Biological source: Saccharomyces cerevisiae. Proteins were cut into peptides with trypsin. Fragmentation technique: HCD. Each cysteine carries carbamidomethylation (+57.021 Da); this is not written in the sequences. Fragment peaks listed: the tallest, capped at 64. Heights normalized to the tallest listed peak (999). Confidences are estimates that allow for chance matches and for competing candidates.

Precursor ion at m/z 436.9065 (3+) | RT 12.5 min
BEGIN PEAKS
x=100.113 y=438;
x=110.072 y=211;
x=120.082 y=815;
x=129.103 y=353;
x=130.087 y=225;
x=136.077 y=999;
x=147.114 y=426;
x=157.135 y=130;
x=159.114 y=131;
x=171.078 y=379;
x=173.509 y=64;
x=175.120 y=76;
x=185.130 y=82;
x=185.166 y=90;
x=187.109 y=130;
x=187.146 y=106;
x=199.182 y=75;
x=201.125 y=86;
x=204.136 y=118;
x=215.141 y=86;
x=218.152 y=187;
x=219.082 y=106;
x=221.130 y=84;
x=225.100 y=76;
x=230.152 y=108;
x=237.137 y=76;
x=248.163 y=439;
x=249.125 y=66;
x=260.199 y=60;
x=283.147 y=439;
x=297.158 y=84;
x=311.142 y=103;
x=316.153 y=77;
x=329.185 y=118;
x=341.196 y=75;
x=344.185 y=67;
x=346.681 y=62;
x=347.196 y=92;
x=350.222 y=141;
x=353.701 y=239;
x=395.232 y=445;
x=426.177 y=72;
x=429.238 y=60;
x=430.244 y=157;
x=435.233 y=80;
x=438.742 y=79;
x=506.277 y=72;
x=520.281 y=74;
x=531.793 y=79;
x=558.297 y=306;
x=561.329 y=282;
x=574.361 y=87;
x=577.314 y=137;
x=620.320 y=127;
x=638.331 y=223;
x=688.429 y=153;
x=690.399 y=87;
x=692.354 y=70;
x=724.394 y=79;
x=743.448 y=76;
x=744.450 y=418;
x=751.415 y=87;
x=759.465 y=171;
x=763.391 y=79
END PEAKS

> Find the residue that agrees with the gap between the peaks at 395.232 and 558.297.
The peaks are 163.065 apart, matching tyrosine (Y) with residue mass 163.063.

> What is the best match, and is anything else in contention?
LVHSSNLYFTK
Reliability: 99%

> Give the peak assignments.
147.11 y1; 248.16 y2; 395.23 y3; 558.30 y4; 350.22 b3; 638.33 b6; 751.42 b7; 129.10 y1-H2O; 130.09 y1-NH3; 230.15 y2-H2O; 506.28 b5-H2O; 620.32 b6-H2O; 185.17 a2; 221.13 FT-CO internal; 225.10 HS internal; 237.14 VH internal; 249.13 FT internal; 283.15 YF-CO internal; 311.14 YF internal; 426.18 HSSN internal; 110.07 immonium H; 120.08 immonium F; 136.08 immonium Y

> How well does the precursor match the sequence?
The theoretical m/z is 436.9031, which gives an error of +7.8 ppm.

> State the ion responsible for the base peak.
Identity of m/z 136.077: immonium Y - the immonium ion of tyrosine.

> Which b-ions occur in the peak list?
b3, b6 and b7.